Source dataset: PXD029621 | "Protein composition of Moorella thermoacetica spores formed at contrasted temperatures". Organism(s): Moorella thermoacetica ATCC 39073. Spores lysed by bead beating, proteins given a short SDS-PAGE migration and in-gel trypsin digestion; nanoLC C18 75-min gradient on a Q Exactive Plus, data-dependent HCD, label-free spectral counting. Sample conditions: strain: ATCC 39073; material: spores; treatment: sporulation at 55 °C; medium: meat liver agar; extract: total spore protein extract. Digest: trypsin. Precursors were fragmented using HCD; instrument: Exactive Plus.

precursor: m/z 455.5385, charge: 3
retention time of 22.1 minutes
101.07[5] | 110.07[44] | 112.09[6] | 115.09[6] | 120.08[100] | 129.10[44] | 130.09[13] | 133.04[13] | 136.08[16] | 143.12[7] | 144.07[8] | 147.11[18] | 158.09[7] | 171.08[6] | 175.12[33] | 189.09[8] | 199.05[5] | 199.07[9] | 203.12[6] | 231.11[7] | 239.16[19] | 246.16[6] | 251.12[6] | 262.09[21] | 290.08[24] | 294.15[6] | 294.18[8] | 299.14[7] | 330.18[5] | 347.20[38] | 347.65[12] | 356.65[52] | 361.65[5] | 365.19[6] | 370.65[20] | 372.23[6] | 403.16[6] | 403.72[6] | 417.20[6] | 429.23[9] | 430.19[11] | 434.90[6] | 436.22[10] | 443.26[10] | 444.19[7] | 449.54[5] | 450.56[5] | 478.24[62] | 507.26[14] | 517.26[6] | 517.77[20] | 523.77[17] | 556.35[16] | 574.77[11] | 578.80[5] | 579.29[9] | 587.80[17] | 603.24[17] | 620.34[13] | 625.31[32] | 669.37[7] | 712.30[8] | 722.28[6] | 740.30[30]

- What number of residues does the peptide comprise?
  Residue count: 11.

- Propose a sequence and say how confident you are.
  {"DTDRDHFMTAR": "99%"}

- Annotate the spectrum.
  110.07 (immonium H), 112.09 (immonium R-NH3), 120.08 (immonium F), 158.09 (y1-NH3), 175.12 (y1), 189.09 (a2), 199.07 (b2-H2O), 231.11 (y4-NH3^2), 246.16 (y2), 330.18 (y3-NH3), 347.20 (y3), 361.65 (b6-H2O^2), 370.65 (b6^2), 417.20 (y10^3), 444.19 (b7^2), 449.54 (precursor-H2O^3), 478.24 (y4), 517.26 (y8^2), 574.77 (y9^2), 603.24 (b5), 625.31 (y5), 712.30 (a6), 722.28 (b6-H2O), 740.30 (b6)